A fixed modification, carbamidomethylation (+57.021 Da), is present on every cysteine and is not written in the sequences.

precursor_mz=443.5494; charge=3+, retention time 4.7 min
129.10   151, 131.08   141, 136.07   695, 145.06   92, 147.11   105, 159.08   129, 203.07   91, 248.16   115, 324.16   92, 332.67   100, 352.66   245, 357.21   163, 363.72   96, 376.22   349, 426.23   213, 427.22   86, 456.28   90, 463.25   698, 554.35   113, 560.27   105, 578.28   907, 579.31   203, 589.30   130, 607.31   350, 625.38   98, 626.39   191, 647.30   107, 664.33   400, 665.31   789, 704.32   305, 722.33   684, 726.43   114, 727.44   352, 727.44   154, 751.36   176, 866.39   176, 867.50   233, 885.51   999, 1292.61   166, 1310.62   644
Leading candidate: KVESYGSDSGATK 0.99
Modifications: none | Mass error: +0.6 ppm | Bonds covered: 8 of 12 | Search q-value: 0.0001 | Precursor neutral mass: 1327.626 Da | Residues whose order the peaks leave open: K1-E3, S4-Y5, G10-A11
Ion assignments: 129.10 [y1-H2O] | 136.07 [immonium Y] | 145.06 [int GS] | 147.11 [y1] | 203.07 [int SD] | 248.16 [y2] | 324.16 [b6-NH3²⁺] | 332.67 [b6²⁺] | 352.66 [y8-H2O²⁺] | 357.21 [b3] | 376.22 [y4] | 426.23 [b4-H2O] | 463.25 [y5] | 560.27 [y6-H2O] | 578.28 [y6] | 579.31 [a5] | 589.30 [b5-H2O] | 607.31 [b5] | 647.30 [b6-NH3] | 664.33 [b6] | 665.31 [y7] | 704.32 [y8-H2O] | 722.33 [y8] | 751.36 [b7] | 866.39 [b8]

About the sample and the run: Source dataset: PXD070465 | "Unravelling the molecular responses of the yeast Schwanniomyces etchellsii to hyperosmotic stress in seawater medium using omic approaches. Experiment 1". The sample: organism: Schwanniomyces etchellsii; strain: CECT 11406; material: yeast cells. Digestion of the proteins employed trypsin. Instrument: TripleTOF 6600+.